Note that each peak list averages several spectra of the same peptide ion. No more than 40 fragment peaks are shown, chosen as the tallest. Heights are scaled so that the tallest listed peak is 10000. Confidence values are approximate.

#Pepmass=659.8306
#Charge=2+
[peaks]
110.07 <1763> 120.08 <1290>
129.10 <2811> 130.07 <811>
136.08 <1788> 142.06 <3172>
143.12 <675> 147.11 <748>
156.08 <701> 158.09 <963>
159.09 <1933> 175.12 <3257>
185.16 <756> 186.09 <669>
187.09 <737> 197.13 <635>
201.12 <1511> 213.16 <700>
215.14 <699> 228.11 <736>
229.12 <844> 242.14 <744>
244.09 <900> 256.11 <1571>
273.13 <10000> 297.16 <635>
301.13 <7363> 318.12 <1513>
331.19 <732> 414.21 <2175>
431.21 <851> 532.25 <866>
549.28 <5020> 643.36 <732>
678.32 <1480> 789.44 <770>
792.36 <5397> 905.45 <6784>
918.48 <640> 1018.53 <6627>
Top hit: (+57.02)-GWLLNEPNYR
Assignment confidence: 0.99
PTMs: carbamidomethylation on the N-terminus
Formula: C60H87N17O17
Matched intensity: 67%
Bonds covered: 6 of 9
Protein match: Protease 7 (ompT, P09169)
Protein positions: 138-147
Taxon: Escherichia coli
Peak labels:
175.12	y(1)
549.28	y(4)
678.32	y(5)
792.36	y(6)
905.45	y(7)
1018.53	y(8)
301.13	b(2)
414.21	b(3)
158.09	y(1)-NH3
532.25	y(4)-NH3
273.13	a(2)
244.09	internal NE
136.08	imm. Y
159.09	imm. W

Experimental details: Sampled organism(s): Escherichia coli. The technique used to fragment the peptides was HCD.